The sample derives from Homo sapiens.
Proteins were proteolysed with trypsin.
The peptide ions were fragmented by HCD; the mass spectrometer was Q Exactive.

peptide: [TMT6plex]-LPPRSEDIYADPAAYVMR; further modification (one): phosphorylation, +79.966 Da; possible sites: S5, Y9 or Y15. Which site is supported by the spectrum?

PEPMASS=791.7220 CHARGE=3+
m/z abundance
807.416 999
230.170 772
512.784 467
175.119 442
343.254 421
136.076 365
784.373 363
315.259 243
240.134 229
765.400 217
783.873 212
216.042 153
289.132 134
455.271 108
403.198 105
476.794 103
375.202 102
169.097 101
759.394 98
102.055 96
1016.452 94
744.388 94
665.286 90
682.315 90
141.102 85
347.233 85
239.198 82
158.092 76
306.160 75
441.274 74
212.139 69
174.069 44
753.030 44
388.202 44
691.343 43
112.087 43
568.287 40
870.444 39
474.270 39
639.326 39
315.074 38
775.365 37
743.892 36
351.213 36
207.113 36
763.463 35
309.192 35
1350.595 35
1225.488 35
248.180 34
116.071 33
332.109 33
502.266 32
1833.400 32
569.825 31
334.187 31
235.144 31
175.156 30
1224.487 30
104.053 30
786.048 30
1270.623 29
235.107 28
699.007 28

Checked against b6++ at 455.271 and b7++ at 512.784: Y9 fits, no fit for S5. The fragment evidence, y4 at 568.287, b11++ at 783.873 and y7 at 807.416, agrees with Y9 but not with Y15. Modification site Y9, peptide [TMT6plex]-LPPRSEDIY[Phospho]ADPAAYVMR.

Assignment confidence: near certain, 99%
Fragment ions: y7 807.416 | whole tag 230.170 | b7++ 512.784 | y1 175.119 | b1 343.254 | immonium Y 136.076 | b11++ 13C 784.373 | a1 315.259 | int PAA 240.134 | b11++ 783.873 | immonium Y(ph) 216.042 | y2-NH3 289.132 | b6++ 455.271 | int PAAY 403.198 | int PA 169.097 | immonium E 102.055 | int PPRSED 682.315 | int PA-CO 141.102 | b4++ 347.233 | y1-NH3 158.092 | y2 306.160 | y3-NH3 388.202 | immonium R-NH3 112.087 | y4 568.287 | y5 639.326 | int Y[Phospho]A 315.074 | b11-NH3++ 775.365 | int PPR 351.213 | int AY-CO 207.113 | b5-NH3 763.463 | int SED 332.109 | int PAAYV 502.266 | immonium M 104.053 | p-NH3+++ 786.048 | int AY 235.107